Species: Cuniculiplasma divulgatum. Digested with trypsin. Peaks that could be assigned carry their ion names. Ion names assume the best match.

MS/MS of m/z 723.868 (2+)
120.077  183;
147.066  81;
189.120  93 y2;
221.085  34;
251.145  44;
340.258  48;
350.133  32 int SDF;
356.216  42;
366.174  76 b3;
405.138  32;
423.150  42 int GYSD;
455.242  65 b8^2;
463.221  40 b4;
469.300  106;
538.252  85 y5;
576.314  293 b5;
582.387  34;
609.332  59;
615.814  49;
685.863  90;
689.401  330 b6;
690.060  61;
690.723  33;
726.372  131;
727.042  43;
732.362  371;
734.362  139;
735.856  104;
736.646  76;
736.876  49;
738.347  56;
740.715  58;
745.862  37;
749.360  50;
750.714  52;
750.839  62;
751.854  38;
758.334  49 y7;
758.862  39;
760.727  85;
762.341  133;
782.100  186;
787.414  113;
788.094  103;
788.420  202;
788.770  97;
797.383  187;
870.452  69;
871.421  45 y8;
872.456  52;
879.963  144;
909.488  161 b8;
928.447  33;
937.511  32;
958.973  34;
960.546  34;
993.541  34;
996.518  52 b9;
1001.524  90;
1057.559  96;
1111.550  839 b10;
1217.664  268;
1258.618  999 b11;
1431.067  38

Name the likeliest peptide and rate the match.
HIDPILGYSDFIG
Conf.: very high

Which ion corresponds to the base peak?
The signal at m/z 1258.618 corresponds to b11, namely the first 11 residues (HIDPILGYSDF), charge 1+.

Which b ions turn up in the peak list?
b3, b4, b5, b6, b8, b9, b10 and b11.

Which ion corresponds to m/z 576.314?
m/z 576.314 corresponds to b5, i.e. the first 5 residues (HIDPI), charge 1+.

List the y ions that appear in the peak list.
y2, y5, y7 and y8.